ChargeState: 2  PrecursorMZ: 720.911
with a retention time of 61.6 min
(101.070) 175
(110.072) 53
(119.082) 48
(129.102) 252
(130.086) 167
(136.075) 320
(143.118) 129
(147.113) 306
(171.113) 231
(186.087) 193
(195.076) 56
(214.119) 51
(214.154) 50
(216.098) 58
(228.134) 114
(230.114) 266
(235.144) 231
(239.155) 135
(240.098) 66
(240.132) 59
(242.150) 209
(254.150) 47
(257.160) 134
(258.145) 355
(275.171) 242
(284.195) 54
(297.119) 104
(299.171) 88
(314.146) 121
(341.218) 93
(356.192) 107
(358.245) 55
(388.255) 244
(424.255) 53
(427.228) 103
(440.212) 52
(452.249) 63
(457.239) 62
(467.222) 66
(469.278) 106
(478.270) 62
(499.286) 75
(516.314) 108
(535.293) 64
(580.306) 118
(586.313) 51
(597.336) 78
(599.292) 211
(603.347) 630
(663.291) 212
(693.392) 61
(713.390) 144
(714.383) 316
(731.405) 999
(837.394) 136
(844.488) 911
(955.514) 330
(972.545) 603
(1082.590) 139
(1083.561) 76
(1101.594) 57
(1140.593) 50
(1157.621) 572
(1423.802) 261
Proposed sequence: LGLGQQIQSQLQK
Estimated probability: 99%
Mods: none; Explained intensity: 77%; Bond coverage: 11 of 12; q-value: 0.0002; Source protein: Accessory gland protein Acp36DE (Acp36DE, Q9V3R1); Location: 366-378; Protein's organism: Drosophila melanogaster; Order taken from the database: L1-G2
Peak assignments:
immonium Q 101.070
y1-H2O 129.102
y1-NH3 130.086
a2 143.118
y1 147.113
b2 171.113
internal GQ 186.087
internal QI-CO 214.154
internal QS 216.098
internal GLG 228.134
internal QI 242.150
y2-H2O 257.160
y2-NH3 258.145
y2 275.171
b3 284.195
internal LGQ 299.171
internal GQQ 314.146
b4 341.218
internal GLGQ 356.192
y3 388.255
internal LGQQ 427.228
b5-NH3 452.249
internal QIQS 457.239
b5 469.278
y8-NH3^2 478.270
y4-NH3 499.286
y4 516.314
b6-NH3 580.306
y5-NH3 586.313
b6 597.336
y5 603.347
b7-NH3 693.392
y6-H2O 713.390
y6-NH3 714.383
y6 731.405
y7 844.488
y8-NH3 955.514
y8 972.545
y9-H2O 1082.590
y10-NH3 1140.593
y10 1157.621

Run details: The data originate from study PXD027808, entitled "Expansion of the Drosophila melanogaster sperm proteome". Sample origin: Drosophila melanogaster. Recorded for this sample: strain: w1118; material: sperm from seminal vesicles; time: 7 days old; medium: cornmeal medium. enzyme=trypsin. Source instrument: Q Exactive.